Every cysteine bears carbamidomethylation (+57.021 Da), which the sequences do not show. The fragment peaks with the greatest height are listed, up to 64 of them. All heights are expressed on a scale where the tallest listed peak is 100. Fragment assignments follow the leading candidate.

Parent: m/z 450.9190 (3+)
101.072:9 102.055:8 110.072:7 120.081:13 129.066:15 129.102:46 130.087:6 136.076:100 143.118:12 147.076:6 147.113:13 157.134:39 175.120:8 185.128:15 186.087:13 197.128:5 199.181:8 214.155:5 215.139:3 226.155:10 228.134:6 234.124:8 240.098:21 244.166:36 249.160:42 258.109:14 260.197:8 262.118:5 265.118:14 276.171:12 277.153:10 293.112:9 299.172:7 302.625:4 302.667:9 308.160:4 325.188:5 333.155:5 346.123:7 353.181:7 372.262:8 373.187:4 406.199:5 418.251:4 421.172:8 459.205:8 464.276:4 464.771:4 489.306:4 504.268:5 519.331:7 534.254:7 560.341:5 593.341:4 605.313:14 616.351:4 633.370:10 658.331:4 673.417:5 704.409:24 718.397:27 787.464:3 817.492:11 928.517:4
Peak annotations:
101.072	immonium Q
102.055	immonium E
120.081	immonium F
129.102	y1-H2O
130.087	y1-NH3
136.076	immonium Y
147.113	y1
226.155	y2-H2O
244.166	y2
249.160	a2
277.153	b2
299.172	IAN internal
333.155	ANF internal
372.262	y3
406.199	b3
421.172	YEQ internal
464.771	y8-NH3(2+)
519.331	y4
534.254	b4
616.351	y5-NH3
633.370	y5
704.409	y6
817.492	y7
928.517	y8-NH3
Sequence: LYEQIANFKPK
Probability: 99%
Calculated monoisotopic mass: 1349.7343 Da | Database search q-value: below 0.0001 | Protein match: Dynactin subunit (EmuJ_000871600, A0A068YCT6) | Residues: 183-193 | Species: Echinococcus multilocularis | Observed mass: 1349.735 Da

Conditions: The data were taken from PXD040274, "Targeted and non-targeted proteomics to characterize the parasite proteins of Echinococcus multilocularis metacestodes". Taxonomy: Echinococcus multilocularis. Experimental condition: material: metacestode vesicle tissue; method: nanoLC C18, Q Exactive, data-dependent label-free. Digestion enzyme: trypsin. Which fragmentation method? HCD.